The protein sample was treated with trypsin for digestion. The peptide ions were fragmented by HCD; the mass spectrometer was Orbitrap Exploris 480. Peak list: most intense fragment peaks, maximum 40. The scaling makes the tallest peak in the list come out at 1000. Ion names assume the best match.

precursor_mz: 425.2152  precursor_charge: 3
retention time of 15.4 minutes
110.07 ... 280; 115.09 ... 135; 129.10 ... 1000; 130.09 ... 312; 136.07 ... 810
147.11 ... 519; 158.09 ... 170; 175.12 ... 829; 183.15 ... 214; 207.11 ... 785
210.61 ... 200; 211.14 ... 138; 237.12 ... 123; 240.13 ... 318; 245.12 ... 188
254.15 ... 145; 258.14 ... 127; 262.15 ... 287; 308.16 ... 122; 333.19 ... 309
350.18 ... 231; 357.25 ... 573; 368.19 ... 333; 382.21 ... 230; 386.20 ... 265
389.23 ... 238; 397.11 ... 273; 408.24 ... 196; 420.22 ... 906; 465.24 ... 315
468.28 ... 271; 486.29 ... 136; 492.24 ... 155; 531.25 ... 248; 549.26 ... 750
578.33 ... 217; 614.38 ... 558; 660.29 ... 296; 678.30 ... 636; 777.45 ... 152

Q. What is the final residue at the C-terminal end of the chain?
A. Arginine, i.e. R.

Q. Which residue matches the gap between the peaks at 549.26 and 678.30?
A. Observed 129.04, residue mass 129.04, matched to glutamate (E).

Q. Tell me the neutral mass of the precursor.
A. Mass (neutral) 1272.624 Da, computed as (m/z − 1.00728) × 3.

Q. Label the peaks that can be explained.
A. y1 175.12, y2 262.15, y3 333.19, y4 420.22, y4++ 210.61, y5 549.26, y6 678.30, b2 258.14, b3 386.20, y1-NH3 158.09, y2-NH3 245.12, y5-H2O 531.25, y6-H2O 660.29, b2-H2O 240.13, b3-H2O 368.19, b4-H2O 465.24, b5-H2O 578.33, internal-PL-CO 183.15, internal-PL 211.14

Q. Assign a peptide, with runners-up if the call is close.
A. EKQPLEESASR (confidence 99%)

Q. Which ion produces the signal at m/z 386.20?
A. m/z 386.20, ion b3, the first 3 residues (EKQ), charge 1+.